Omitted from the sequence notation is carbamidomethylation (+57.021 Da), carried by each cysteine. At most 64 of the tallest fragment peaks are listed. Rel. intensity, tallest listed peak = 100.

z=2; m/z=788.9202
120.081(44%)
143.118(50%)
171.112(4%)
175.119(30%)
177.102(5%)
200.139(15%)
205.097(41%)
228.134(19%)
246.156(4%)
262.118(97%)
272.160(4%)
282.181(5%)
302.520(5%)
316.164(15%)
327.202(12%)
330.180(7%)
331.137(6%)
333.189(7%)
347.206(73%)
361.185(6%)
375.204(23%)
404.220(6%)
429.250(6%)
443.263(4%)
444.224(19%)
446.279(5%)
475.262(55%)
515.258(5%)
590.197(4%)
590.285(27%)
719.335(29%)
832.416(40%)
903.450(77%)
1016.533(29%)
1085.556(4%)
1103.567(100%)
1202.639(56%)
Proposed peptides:
#1 FGGIVSLALEDAASAR (0.99)
Mods: none | Calculated monoisotopic mass: 1575.8257 Da | Error: +0.1 ppm | Share of listed intensity explained: 91% | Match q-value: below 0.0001 | Precursor neutral mass: 1575.826 Da | Residues the ladder does not order: F1-G2
Annotation: {"175.119": "y1", "246.156": "y2", "333.189": "y3", "404.220": "y4", "475.262": "y5", "590.285": "y6", "719.335": "y7", "832.416": "y8", "903.450": "y9", "1016.533": "y10", "1103.567": "y11", "1202.639": "y12", "205.097": "b2", "262.118": "b3", "375.204": "b4", "316.164": "y3-NH3", "1085.556": "y11-H2O", "177.102": "a2", "347.206": "a4", "143.118": "internal GI-CO", "171.112": "internal GI", "228.134": "internal GGI", "272.160": "internal SLA", "327.202": "internal GGIV", "120.081": "F immonium"}

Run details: The sample was prepared from Microbacterium sp. LEw-1055. Proteolysis: trypsin. The mass spectrometer was Q Exactive HF.